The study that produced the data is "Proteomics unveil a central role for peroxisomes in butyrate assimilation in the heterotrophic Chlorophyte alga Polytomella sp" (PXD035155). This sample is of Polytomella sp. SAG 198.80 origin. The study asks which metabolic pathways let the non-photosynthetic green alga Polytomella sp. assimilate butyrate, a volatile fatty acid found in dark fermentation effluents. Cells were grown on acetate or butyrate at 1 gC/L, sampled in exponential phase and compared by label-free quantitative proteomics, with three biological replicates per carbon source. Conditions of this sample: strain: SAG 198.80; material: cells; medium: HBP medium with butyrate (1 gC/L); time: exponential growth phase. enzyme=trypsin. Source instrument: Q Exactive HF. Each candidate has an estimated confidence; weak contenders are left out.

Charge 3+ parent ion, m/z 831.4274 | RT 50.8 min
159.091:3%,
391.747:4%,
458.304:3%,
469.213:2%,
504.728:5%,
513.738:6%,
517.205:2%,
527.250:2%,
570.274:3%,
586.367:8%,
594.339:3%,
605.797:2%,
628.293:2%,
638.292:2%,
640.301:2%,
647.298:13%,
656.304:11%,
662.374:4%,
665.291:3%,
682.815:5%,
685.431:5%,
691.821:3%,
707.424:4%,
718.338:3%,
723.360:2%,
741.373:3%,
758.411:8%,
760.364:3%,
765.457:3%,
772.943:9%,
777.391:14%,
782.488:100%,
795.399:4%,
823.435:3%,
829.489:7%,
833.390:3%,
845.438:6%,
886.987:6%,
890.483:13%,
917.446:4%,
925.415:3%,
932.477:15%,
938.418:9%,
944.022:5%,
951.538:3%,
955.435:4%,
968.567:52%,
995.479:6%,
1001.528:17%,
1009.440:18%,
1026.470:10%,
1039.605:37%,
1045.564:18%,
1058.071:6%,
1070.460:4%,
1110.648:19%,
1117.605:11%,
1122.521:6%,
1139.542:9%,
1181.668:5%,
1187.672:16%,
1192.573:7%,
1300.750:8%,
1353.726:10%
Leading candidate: QIEGH(+15.99)TIC(+57.02)ALGDAAAWPVQGLIR
Match confidence: 0.70
Also possible: something else (confidence 0.30)
Ions assigned: 159.091 [immonium W], 391.747 [y7++], 458.304 [y4], 469.213 [b8-H2O++], 504.728 [b9-H2O++], 513.738 [b9++], 570.274 [b10++], 586.367 [y5], 647.298 [b12-H2O++], 656.304 [b12++], 665.291 [b6-NH3], 682.815 [b13-H2O++], 685.431 [y6], 691.821 [b13++], 718.338 [b14-H2O++], 765.457 [y7-NH3], 777.391 [b7-H2O], 782.488 [y7], 795.399 [b7], 951.538 [y8-NH3], 955.435 [b8], 968.567 [y8], 1009.440 [b9-NH3], 1026.470 [b9], 1039.605 [y9], 1110.648 [y10], 1122.521 [b10-NH3], 1139.542 [b10], 1181.668 [y11], 1353.726 [y13]